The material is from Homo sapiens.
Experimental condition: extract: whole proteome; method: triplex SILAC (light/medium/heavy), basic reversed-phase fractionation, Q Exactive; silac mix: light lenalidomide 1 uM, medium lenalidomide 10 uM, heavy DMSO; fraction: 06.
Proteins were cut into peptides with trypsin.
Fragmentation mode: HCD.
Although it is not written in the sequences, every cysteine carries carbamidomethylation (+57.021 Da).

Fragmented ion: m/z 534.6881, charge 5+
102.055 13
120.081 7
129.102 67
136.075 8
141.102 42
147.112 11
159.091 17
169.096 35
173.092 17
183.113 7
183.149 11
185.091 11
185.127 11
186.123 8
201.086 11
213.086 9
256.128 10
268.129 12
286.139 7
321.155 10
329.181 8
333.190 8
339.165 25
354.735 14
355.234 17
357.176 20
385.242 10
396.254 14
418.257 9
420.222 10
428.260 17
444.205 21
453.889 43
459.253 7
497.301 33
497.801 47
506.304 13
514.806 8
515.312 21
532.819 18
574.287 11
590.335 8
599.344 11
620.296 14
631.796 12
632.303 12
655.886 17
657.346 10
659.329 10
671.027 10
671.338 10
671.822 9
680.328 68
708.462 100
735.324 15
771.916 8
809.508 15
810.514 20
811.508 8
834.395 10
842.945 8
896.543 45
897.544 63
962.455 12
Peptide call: AEKDSKPIKVTLPDGKQVDAESWK
P(correct): 99%
Modifications: none
Chemical formula: C118H193N31O39
Precursor error: -1.2 ppm
Cleavages seen: 15 of 23
Protein match: Threonine--tRNA ligase 1, cytoplasmic (TARS1, P26639)
Protein positions: 76-99
Observed mass: 2668.404 Da
Order not shown by the fragments: A1-E2, S5-K6, P7-T11, G15-K16, A20-E21
Peak identities: 147.112: y1, 333.190: y2, 420.222: y3, 620.296: y5, 735.324: y6, 834.395: y7, 962.455: y8, 574.287: y10++, 631.796: y11++, 680.328: y12++, 453.889: y12+++, 671.027: y18+++, 201.086: b2, 329.181: b3, 444.205: b4, 659.329: b6, 599.344: b11++, 655.886: b12++, 129.102: y1-H2O, 671.822: y12-NH3++, 590.335: b11-H2O++, 173.092: a2, 286.139: internal VDA, 459.253: internal KDSK, 102.055: immonium E, 159.091: immonium W, 632.303: y11++ isotope